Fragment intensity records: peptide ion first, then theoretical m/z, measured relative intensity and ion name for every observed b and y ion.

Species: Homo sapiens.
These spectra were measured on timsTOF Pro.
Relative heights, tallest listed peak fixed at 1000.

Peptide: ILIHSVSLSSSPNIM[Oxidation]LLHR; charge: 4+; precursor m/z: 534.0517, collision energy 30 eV
(312.1779 525) y(2)+, (399.7364 315) y(6)++, (425.2619 543) y(3)+, (456.7578 284) y(7)++
(477.3184 1000) b(4)+, (505.2842 704) y(8)++, (538.3460 722) y(4)+, (548.8002 679) y(9)++
(564.3504 556) b(5)+, (592.3162 420) y(10)++, (635.8323 401) y(11)++, (663.4188 154) b(6)+
(668.3670 549) b(13)++, (685.3814 537) y(5)+, (750.4509 488) b(7)+, (798.4655 68) y(6)+
(863.5349 148) b(8)+, (911.5108 426) b(17)++, (912.5084 290) y(7)+, (1009.5612 62) y(8)+
(1010.5540 62) y(18)++, (1270.6572 167) y(11)+

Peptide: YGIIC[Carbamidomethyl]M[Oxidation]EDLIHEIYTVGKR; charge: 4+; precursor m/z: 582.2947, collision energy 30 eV
(334.1761 793) b(3)+, (447.2602 543) b(4)+, (560.3515 424) y(5)+, (723.4148 457) y(6)+
(802.3784 565) b(13)++, (836.4988 261) y(7)+, (860.4404 587) y(14)++, (940.4557 837) y(15)++
(965.5414 489) y(8)+, (1215.6844 1000) y(10)+

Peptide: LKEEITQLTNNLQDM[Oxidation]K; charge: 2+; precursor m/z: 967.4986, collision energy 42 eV
(294.1482 1000) y(2)+, (371.2289 360) b(3)+, (409.1751 390) y(3)+, (500.2715 448) b(4)+
(537.2337 407) y(4)+, (613.3555 459) b(5)+, (650.3178 145) y(5)+, (714.4033 70) b(6)+
(764.3607 326) y(6)+, (842.4618 128) b(7)+, (878.4036 180) y(7)+, (955.5459 186) b(8)+
(979.4513 64) y(8)+, (1092.5354 221) y(9)+, (1220.5940 64) y(10)+, (1321.6416 273) y(11)+
(1397.7634 169) b(12)+, (1434.7257 186) y(12)+, (1563.7683 256) y(13)+, (1640.8490 227) b(14)+

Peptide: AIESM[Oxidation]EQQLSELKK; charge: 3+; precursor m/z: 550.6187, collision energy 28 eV
(275.2078 807) y(2)+, (314.1711 226) b(3)+, (388.2918 448) y(3)+, (401.2031 290) b(4)+
(487.2875 472) y(8)++, (517.3344 319) y(4)+, (548.2385 185) b(5)+, (551.8088 306) y(9)++
(604.3665 948) y(5)+, (625.3265 238) y(10)++, (668.8425 911) y(11)++, (677.2811 181) b(6)+
(717.4505 911) y(6)+, (733.3638 1000) y(12)++, (789.9058 202) y(13)++, (805.3397 258) b(7)+
(845.5091 541) y(7)+, (933.3983 89) b(8)+, (973.5677 44) y(8)+, (1046.4823 117) b(9)+
(1102.6102 177) y(9)+

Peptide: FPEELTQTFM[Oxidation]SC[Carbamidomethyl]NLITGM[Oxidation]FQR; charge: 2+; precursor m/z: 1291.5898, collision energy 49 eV
(374.1711 338) b(3)+, (450.2459 887) y(3)+, (503.2137 444) b(4)+, (597.2814 408) y(4)+
(616.2977 423) b(5)+, (654.3028 1000) y(5)+, (717.3454 232) b(6)+, (755.3505 817) y(6)+
(845.4040 380) b(7)+, (868.4346 444) y(7)+, (946.4517 641) b(8)+, (981.5186 296) y(8)+
(1093.5200 176) b(9)+, (1095.5615 190) y(9)+, (1240.5554 225) b(10)+, (1255.5922 190) y(10)+
(1342.6243 260) y(11)+, (1489.6597 162) y(12)+

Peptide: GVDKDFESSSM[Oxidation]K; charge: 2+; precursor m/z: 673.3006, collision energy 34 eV
(294.1482 1000) y(2)+, (381.1802 542) y(3)+, (400.2191 506) b(4)+, (515.2460 301) b(5)+
(555.2443 458) y(5)+, (662.3144 410) b(6)+, (684.2869 289) y(6)+, (831.3553 855) y(7)+
(946.3823 470) y(8)+, (965.4211 566) b(9)+, (1052.4531 783) b(10)+, (1074.4772 133) y(9)+
(1189.5042 506) y(10)+

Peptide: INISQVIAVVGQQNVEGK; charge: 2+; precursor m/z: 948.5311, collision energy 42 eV
(333.1768 692) y(3)+, (341.2183 414) b(3)+, (428.2504 526) b(4)+, (546.2882 165) y(5)+
(556.3090 361) b(5)+, (655.3774 549) b(6)+, (674.3468 519) y(6)+, (768.4614 368) b(7)+
(802.4053 195) y(7)+, (839.4985 459) b(8)+, (859.4268 1000) y(8)+, (938.5670 384) b(9)+
(958.4952 353) y(9)+, (1037.6354 75) b(10)+, (1057.5636 444) y(10)+, (1128.6007 436) y(11)+
(1241.6848 489) y(12)+, (1340.7533 376) y(13)+, (1468.8118 165) y(14)+